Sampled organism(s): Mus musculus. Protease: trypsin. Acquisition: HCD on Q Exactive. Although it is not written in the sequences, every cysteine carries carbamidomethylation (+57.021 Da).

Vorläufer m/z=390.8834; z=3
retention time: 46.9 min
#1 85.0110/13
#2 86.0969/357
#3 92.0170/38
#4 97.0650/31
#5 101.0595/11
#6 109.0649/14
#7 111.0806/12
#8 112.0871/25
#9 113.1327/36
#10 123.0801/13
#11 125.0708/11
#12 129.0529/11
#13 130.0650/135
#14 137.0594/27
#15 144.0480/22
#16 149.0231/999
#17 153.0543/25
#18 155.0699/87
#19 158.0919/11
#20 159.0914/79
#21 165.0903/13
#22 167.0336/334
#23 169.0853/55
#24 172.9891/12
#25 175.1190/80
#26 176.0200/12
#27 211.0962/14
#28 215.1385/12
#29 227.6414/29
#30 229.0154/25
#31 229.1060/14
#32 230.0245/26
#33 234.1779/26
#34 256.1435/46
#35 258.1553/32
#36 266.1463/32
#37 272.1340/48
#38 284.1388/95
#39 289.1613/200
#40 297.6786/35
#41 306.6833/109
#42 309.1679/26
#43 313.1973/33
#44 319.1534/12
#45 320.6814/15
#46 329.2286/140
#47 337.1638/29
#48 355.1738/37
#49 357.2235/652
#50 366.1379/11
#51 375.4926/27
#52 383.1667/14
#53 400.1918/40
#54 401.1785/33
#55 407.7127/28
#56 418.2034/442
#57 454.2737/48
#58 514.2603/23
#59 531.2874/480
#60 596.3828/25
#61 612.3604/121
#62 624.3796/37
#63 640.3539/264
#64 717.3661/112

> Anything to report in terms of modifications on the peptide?
None to report.

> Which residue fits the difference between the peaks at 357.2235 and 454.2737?
The difference is 97.0502, which corresponds to proline (P), residue mass 97.0528.

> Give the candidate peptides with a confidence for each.
RTVPWLENR (prob. 0.99)

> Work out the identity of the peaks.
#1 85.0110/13 ?
#2 86.0969/357 immonium L/I
#3 92.0170/38 ?
#4 97.0650/31 ?
#5 101.0595/11 ?
#6 109.0649/14 ?
#7 111.0806/12 ?
#8 112.0871/25 immonium R-NH3
#9 113.1327/36 ?
#10 123.0801/13 ?
#11 125.0708/11 ?
#12 129.0529/11 ?
#13 130.0650/135 ?
#14 137.0594/27 ?
#15 144.0480/22 ?
#16 149.0231/999 ?
#17 153.0543/25 ?
#18 155.0699/87 ?
#19 158.0919/11 y_1-NH3
#20 159.0914/79 immonium W
#21 165.0903/13 ?
#22 167.0336/334 ?
#23 169.0853/55 ?
#24 172.9891/12 ?
#25 175.1190/80 y_1
#26 176.0200/12 ?
#27 211.0962/14 ?
#28 215.1385/12 ?
#29 227.6414/29 b_4++
#30 229.0154/25 ?
#31 229.1060/14 ?
#32 230.0245/26 ?
#33 234.1779/26 ?
#34 256.1435/46 PW-CO internal
#35 258.1553/32 b_2
#36 266.1463/32 y_4++
#37 272.1340/48 y_2-NH3
#38 284.1388/95 PW internal
#39 289.1613/200 y_2
#40 297.6786/35 ?
#41 306.6833/109 ?
#42 309.1679/26 ?
#43 313.1973/33 ?
#44 319.1534/12 ?
#45 320.6814/15 b_5++
#46 329.2286/140 a_3
#47 337.1638/29 ?
#48 355.1738/37 ?
#49 357.2235/652 b_3
#50 366.1379/11 ?
#51 375.4926/27 ?
#52 383.1667/14 ?
#53 400.1918/40 y_3-H2O
#54 401.1785/33 y_3-NH3
#55 407.7127/28 y_6++
#56 418.2034/442 y_3
#57 454.2737/48 b_4
#58 514.2603/23 y_4-NH3
#59 531.2874/480 y_4
#60 596.3828/25 ?
#61 612.3604/121 a_5
#62 624.3796/37 ?
#63 640.3539/264 b_5
#64 717.3661/112 y_5

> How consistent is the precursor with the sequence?
Theory gives m/z 390.8841; the error is then -1.9 ppm.

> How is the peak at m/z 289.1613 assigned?
The ion y_2 accounts for m/z 289.1613: the last 2 residues (NR), charge 1+.

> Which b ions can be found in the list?
b2, b3, b4 and b5.

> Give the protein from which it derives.
Alpha-actinin-3 (Actn3, O88990), residues 305 to 313.